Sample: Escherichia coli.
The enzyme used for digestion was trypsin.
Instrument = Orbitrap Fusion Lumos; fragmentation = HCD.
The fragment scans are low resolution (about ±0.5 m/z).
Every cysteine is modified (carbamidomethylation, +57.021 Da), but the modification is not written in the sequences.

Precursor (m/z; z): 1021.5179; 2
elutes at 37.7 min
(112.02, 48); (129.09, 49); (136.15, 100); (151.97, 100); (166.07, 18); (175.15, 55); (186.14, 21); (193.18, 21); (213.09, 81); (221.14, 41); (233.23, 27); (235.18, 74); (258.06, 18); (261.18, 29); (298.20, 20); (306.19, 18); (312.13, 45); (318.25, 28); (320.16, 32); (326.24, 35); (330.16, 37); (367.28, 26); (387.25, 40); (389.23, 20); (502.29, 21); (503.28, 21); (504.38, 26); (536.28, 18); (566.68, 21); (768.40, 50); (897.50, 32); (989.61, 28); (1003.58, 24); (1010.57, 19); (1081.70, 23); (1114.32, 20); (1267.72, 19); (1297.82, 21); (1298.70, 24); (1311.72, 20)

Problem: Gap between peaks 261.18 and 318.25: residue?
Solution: The two peaks differ by 57.07; this matches glycine (G), residue mass 57.02.

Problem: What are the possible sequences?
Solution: FLGVGEKTEALEPFHPDR - secure

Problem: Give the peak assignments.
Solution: 175.15: y1; 387.25: y3; 768.40: y6; 897.50: y7; 1010.57: y8; 1081.70: y9; 1311.72: y11; 261.18: b2; 318.25: b3; 233.23: a2; 389.23: a4